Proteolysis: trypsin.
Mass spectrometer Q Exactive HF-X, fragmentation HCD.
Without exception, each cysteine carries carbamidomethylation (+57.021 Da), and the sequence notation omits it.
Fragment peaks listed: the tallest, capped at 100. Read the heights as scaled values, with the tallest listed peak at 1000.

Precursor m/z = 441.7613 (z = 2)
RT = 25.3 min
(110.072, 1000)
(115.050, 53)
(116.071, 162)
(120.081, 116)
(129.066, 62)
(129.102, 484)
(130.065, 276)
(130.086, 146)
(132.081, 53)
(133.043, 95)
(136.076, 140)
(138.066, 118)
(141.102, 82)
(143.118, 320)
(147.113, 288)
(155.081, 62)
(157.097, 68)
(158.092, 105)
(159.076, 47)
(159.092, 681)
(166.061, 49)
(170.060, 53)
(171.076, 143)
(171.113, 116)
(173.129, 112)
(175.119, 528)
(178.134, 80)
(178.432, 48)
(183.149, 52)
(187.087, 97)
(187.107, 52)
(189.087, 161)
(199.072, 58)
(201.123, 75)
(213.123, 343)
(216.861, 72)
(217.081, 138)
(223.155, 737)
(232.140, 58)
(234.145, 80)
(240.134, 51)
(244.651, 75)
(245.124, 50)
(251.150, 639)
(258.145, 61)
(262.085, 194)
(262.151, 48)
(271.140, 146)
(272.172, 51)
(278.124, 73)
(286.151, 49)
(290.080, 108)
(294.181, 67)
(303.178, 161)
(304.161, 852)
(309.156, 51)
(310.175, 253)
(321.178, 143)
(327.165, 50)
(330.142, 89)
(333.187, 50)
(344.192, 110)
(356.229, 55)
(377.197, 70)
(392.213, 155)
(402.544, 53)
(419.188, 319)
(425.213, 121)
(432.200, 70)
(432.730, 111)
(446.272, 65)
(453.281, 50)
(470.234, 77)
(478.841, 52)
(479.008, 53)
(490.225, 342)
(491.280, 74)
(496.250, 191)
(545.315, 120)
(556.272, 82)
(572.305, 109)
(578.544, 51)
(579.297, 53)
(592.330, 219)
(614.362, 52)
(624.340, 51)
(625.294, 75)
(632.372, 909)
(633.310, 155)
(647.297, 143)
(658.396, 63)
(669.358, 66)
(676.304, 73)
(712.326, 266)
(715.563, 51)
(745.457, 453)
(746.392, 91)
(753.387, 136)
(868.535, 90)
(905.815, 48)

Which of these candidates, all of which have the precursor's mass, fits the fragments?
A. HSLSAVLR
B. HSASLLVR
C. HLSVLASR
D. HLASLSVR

C, sequence HLSVLASR. b and y ions with a match: 4 for A, 3 for B, 7 for C and 4 for D.

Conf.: 0.99
Fragment matches:
m/z 110.072: imm(H)
m/z 158.092: y1-NH3
m/z 175.119: y1
m/z 223.155: a2
m/z 245.124: y2-NH3
m/z 251.150: b2
m/z 262.151: y2
m/z 333.187: y3
m/z 446.272: y4
m/z 614.362: y6-H2O
m/z 632.372: y6
m/z 745.457: y7